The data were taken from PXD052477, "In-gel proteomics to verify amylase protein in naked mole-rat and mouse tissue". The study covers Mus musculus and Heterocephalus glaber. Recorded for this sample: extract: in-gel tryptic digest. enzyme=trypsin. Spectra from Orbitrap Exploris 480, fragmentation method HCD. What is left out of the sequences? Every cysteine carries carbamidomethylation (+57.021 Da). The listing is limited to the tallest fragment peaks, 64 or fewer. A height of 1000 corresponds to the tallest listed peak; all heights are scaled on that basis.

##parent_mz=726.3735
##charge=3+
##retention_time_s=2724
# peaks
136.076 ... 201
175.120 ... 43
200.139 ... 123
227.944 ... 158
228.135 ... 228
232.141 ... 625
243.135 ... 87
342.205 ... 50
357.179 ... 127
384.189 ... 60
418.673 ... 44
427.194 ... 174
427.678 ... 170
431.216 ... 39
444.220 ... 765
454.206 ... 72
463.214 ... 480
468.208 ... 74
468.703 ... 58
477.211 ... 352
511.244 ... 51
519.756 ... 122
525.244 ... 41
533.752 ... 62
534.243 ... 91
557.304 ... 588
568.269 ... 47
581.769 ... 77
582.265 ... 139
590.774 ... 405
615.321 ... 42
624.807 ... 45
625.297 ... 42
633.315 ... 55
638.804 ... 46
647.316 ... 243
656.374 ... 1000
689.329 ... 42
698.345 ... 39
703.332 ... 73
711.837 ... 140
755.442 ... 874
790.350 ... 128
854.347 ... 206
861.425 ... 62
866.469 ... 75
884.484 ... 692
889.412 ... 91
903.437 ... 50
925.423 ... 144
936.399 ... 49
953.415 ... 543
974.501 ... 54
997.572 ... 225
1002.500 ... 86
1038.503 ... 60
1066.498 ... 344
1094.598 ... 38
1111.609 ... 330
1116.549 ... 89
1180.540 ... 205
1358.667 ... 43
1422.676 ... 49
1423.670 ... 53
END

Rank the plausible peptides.
YGTM(ox)RDNVINLEVVLPDGR
Estimated probability: 0.99

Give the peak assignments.
y6+ (656.374) | y7+ (755.442) | y4+ (444.220) | y8+ (884.484) | y2+ (232.141) | y5+ (557.304) | b8+ (953.415) | b10++ (590.774) | b8++ (477.211) | b9+ (1066.498) | y10+ (1111.609) | b11++ (647.316) | int(IN) (228.135) | y9+ (997.572) | b7+ (854.347) | b10+ (1180.540) | imm Y (136.076) | y4-NH3+ (427.194) | b7++ (427.678) | a8+ (925.423) | b12++ (711.837) | b10-NH3++ (582.265) | b7-CH4SO+ (790.350) | int(NLE) (357.179) | int(IN-CO) (200.139) | b8-CH4SO+ (889.412) | b10-CH4SO+ (1116.549) | int(LE) (243.135) | b9-CH4SO+ (1002.500) | b10-H2O++ (581.769) | y8-H2O+ (866.469) | b8-H2O++ (468.208) | b9++ (533.752) | a9+ (1038.503) | b8-NH3++ (468.703) | b12+ isotope (1423.670) | int(LEV) (342.205) | b12+ (1422.676) | b11-NH3++ (638.804) | b7-H2O++ (418.673) | b12-CH4SO+ (1358.667) | y1+ (175.120) | b9-NH3++ (525.244)

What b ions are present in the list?
b7, b8, b9, b10, b11 and b12.